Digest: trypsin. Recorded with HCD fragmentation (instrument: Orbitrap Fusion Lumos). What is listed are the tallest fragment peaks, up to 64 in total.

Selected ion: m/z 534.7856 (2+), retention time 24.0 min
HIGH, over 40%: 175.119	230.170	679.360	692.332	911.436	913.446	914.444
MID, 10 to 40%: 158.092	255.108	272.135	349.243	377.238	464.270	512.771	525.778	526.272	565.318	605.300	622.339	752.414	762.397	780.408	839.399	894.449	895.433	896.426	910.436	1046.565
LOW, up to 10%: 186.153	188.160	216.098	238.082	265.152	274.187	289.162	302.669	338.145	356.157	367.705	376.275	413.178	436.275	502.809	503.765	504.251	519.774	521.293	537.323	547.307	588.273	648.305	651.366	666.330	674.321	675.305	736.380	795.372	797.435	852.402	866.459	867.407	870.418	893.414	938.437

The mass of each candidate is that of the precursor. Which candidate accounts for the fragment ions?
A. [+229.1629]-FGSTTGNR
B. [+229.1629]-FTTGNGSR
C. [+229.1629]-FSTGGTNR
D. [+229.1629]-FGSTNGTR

Choice C ([+229.1629]-FSTGGTNR). The matched b and y ions number 8 for A, 4 for B, 12 for C and 7 for D.

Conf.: confident
Fragment ions:
158.092	y1-NH3
175.119	y1
216.098	TN internal
230.170	whole tag
272.135	y2-NH3
289.162	y2
349.243	a1
377.238	b1
436.275	a2
464.270	b2
504.251	y5
525.778	parent-H2O++
526.272	parent-NH3++
537.323	a3
547.307	b3-H2O
565.318	b3
588.273	y6-NH3
605.300	y6
622.339	b4
651.366	a5
674.321	y7-H2O
675.305	y7-NH3
679.360	b5
692.332	y7
752.414	a6
762.397	b6-H2O
780.408	b6
866.459	a7
894.449	b7